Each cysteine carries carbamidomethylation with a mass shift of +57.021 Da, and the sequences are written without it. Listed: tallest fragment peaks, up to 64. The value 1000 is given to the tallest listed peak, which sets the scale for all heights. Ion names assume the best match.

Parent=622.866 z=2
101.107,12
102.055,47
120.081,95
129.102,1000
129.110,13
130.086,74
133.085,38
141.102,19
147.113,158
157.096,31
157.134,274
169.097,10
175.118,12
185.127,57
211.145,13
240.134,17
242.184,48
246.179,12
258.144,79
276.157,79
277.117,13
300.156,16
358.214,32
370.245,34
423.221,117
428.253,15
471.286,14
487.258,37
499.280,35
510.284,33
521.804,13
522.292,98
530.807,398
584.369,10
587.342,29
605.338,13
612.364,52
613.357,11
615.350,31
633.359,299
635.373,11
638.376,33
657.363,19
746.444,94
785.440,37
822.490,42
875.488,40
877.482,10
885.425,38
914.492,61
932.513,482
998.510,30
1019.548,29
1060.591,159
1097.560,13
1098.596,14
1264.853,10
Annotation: 147.11 y(1); 276.16 y(2); 423.22 y(3); 633.36 y(5); 746.44 y(6); 875.49 y(7); 932.51 y(8); 1060.59 y(9); 530.81 y(9)^2; 587.34 y(10)^2; 185.13 b(2); 370.25 b(4); 499.28 b(5); 612.36 b(6); 129.10 y(1)-18; 130.09 y(1)-17; 258.14 y(2)-18; 615.35 y(5)-18; 914.49 y(8)-18; 521.80 y(9)-18^2; 522.29 y(9)-17^2; 157.13 a(2); 211.15 int LP; 242.18 int LK; 277.12 int FE; 300.16 int GEL; 358.21 int PLF; 428.25 int LKGE; 487.26 int PLFE; 101.11 immonium K; 102.06 immonium E; 120.08 immonium F
Match: ALKGELPLFEK 0.99
PTMs: none
Chemical formula: C59H97N13O16
Explained intensity: 88%
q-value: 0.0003

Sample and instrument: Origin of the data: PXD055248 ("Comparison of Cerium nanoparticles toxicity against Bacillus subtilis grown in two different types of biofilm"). In terms of species, the sample is from Bacillus subtilis. The sample: strain: NCIB3610. The proteins had been digested by trypsin. These spectra were measured on Q Exactive.